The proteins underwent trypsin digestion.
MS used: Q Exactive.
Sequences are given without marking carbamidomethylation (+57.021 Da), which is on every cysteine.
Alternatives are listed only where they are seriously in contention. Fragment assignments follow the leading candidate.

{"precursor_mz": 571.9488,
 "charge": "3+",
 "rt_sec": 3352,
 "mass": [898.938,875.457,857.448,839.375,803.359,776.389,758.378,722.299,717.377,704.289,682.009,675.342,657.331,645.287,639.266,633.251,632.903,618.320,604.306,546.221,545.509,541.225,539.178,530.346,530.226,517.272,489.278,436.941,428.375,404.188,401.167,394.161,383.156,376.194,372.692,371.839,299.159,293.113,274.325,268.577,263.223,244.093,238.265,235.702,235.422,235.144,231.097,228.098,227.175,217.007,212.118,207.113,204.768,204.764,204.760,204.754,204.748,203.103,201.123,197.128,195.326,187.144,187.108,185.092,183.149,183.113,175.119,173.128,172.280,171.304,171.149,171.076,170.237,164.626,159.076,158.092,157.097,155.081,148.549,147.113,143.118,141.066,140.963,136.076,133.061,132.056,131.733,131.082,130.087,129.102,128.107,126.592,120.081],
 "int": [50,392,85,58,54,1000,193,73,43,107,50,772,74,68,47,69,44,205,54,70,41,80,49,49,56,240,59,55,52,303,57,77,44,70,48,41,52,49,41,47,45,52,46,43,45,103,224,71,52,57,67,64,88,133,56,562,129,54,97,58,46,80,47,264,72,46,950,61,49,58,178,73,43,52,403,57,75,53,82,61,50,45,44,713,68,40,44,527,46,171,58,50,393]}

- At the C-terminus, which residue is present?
  Arginine, written R.

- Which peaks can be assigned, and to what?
  y1 +R at 175.119, y3 +ND at 404.188, y4 +L at 517.272, y5 +T at 618.320, y6 +G at 675.342, y7 +T at 776.389, y8 +V at 875.457, b2 +AS at 159.076, b8 at 839.375, y1-NH3 at 158.092, y6-H2O at 657.331, y7-H2O at 758.378, y8-H2O at 857.448, b2-H2O at 141.066, b3-H2O at 228.098, b7-H2O at 722.299, a2 at 131.082, VT-CO internal at 173.128, VT-H2O internal at 183.113, TT-H2O internal at 185.092, VT internal at 201.123, TT internal at 203.103, TE internal at 231.097, EY internal at 293.113, TEY internal at 394.161, imm(Y) at 136.076

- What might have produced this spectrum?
    ASSTTEYVVTGTLNDR [99%]

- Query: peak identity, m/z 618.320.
  m/z 618.320 represents y5, namely the last 5 residues (TLNDR), charge 1+.